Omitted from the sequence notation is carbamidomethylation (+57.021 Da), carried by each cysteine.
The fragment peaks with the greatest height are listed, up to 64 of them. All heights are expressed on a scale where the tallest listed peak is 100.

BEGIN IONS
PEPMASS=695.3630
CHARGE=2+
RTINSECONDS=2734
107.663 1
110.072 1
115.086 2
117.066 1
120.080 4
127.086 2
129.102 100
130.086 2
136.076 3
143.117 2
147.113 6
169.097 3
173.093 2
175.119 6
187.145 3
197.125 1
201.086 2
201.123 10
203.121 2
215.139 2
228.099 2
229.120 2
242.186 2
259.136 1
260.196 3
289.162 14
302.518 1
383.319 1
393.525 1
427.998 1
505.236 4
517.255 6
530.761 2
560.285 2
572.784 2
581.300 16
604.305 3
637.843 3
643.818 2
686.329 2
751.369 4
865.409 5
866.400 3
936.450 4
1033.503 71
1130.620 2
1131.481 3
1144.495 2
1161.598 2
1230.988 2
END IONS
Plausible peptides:
- DIKPANFVTDGGR (prob. 99%)
Elemental formula: C60H96N18O20
Precursor mass error: +4.8 ppm
Intensity explained: 49%
Source protein: Casein kinase I (CAUS1442_LOCUS14641, A0A7R9ZSN3)
Taxon: Craspedostauros australis
Precursor neutral mass: 1388.711 Da
Ions assigned: 120.080 immonium F, 169.097 internal-PA, 175.119 y1, 201.123 a2, 229.120 b2, 242.186 internal-IK, 289.162 y3, 505.236 y5, 517.255 y10++, 572.784 y11-NH3++, 581.300 y11++, 604.305 y6, 637.843 y12++, 751.369 y7, 865.409 y8, 936.450 y9, 1033.503 y10, 1161.598 y11

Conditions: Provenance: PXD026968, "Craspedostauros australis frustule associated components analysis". Organism(s): Craspedostauros australis. Recorded for this sample: material: frustule (cell wall) extract. The sample was digested using trypsin. Instrument: Q Exactive HF.